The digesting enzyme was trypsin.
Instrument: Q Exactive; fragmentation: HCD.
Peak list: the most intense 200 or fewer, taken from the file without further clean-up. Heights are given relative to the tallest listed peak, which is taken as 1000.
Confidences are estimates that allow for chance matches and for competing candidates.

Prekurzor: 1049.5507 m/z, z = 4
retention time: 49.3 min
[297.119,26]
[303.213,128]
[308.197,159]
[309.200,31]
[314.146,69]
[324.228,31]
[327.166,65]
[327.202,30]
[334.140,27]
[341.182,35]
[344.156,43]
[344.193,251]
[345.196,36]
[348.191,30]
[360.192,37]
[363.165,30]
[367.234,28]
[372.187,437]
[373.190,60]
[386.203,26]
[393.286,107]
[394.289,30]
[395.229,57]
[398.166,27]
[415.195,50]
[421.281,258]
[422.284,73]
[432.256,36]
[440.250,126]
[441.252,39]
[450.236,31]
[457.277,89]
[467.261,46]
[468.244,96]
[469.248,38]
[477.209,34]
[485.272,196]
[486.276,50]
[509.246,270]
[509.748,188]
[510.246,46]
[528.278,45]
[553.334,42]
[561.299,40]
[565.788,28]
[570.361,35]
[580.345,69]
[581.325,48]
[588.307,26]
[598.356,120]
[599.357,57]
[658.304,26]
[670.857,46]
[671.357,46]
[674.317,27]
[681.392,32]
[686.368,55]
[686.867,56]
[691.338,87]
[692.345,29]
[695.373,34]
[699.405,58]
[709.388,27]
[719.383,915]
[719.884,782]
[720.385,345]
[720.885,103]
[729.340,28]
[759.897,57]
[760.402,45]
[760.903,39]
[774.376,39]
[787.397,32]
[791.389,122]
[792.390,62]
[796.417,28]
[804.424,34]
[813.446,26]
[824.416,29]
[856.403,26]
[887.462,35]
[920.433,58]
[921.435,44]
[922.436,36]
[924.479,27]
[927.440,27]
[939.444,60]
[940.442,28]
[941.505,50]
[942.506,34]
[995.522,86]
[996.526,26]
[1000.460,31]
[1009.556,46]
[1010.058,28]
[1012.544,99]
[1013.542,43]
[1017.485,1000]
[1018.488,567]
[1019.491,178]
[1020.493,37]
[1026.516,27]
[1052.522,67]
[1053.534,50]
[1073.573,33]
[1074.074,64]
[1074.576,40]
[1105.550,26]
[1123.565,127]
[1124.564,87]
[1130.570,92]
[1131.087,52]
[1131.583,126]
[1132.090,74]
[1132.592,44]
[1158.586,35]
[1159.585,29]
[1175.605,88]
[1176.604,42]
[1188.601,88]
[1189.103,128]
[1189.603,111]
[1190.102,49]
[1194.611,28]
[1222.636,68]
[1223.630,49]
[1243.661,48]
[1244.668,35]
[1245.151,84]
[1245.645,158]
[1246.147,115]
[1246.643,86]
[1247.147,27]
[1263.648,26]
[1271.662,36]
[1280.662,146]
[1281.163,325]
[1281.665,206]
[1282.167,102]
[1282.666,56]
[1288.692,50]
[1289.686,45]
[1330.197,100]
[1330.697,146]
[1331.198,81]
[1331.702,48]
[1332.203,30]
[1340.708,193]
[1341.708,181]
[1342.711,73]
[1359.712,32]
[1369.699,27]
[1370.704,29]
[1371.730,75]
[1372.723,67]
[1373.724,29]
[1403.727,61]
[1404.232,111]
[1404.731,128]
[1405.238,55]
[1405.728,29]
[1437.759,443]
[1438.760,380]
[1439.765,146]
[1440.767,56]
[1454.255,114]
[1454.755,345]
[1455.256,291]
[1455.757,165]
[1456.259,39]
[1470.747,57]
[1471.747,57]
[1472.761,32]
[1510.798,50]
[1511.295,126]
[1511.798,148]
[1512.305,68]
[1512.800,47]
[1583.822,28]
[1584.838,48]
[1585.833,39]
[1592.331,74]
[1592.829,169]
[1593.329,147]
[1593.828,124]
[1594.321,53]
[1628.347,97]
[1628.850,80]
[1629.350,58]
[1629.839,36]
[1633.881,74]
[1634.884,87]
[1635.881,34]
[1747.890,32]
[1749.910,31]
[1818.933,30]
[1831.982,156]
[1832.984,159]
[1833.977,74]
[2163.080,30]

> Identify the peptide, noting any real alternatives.
TGNVILTNQAYITFVALDDEGKPTPVPPLIPETEEEKR
Confidence in the match: high

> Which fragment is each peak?
y2 303.213
y3 432.256
y4 561.299
y6 791.389
y7 920.433
y8 1017.485
y8^2 509.246
y9 1130.570
y9^2 565.788
y10 1243.661
y11 1340.708
y11^2 670.857
y12 1437.759
y12^2 719.383
y14 1633.881
y16 1831.982
y19^2 1073.573
y20^2 1131.087
y21^2 1188.601
y22^2 1245.151
y23^2 1280.662
y25^2 1403.727
y26^2 1454.255
y27^2 1510.798
y28^2 1592.331
b4 372.187
b5 485.272
b6 598.356
b7 699.405
b8 813.446
b9 941.505
b10 1012.544
b11 1175.605
b12 1288.692
b25^2 1330.197
y8-17 1000.460
y28-17^2 1583.822
b5-18 467.261
b5-17 468.244
b6-18 580.345
b6-17 581.325
b7-18 681.392
b8-17 796.417
b9-17 924.479
b10-17 995.522
b11-17 1158.586
b12-17 1271.662
b13-18 1371.730
b26-18^2 1370.704
a4 344.193
a5 457.277
a6 570.361
int PPL 308.197
int NQA 314.146
int PLI 324.228
int NVI 327.202
int TNQ 344.156
int AYI 348.191
int QAY 363.165
int PTPV 395.229
int TNQA 415.195
int PPLI 421.281
int NQAY 477.209
int PPL 13C 309.200
a4 13C 345.196
b4 13C 373.190
int PPLI 13C 422.284
b5-17 13C 469.248
b5 13C 486.276
y8^2 13C 509.748
y8^2 13C2 510.246
b6 13C 599.357
y11^2 13C 671.357
y12^2 13C 719.884
y12^2 13C2 720.385
y12^2 13C3 720.885
y6 13C 792.390
y7 13C 921.435
y7 13C2 922.436
b9 13C 942.506
b10-17 13C 996.526
b10 13C 1013.542
y8 13C 1018.488
y8 13C2 1019.491
y8 13C3 1020.493
y19^2 13C 1074.074
y19^2 13C2 1074.576
y20^2 13C 1131.583
y20^2 13C2 1132.090
y20^2 13C3 1132.592
b11-17 13C 1159.585
b11 13C 1176.604
y21^2 13C 1189.103
y21^2 13C2 1189.603
y21^2 13C3 1190.102
y10 13C 1244.668
y22^2 13C 1245.645
y22^2 13C2 1246.147
y22^2 13C3 1246.643
y23^2 13C 1281.163
y23^2 13C2 1281.665
y23^2 13C3 1282.167
b12 13C 1289.686
b25^2 13C 1330.697
b25^2 13C2 1331.198
b25^2 13C3 1331.702
y11 13C 1341.708
y11 13C2 1342.711
b13-18 13C 1372.723
b13-18 13C2 1373.724
y25^2 13C 1404.232
y25^2 13C2 1404.731
y25^2 13C3 1405.238
y12 13C 1438.760
y12 13C2 1439.765
y12 13C3 1440.767
y26^2 13C 1454.755
y26^2 13C2 1455.256
y26^2 13C3 1455.757
y27^2 13C 1511.295
y27^2 13C2 1511.798
y27^2 13C3 1512.305
y28^2 13C 1592.829
y28^2 13C2 1593.329
y28^2 13C3 1593.828
y14 13C 1634.884
y14 13C2 1635.881
y16 13C 1832.984
y16 13C2 1833.977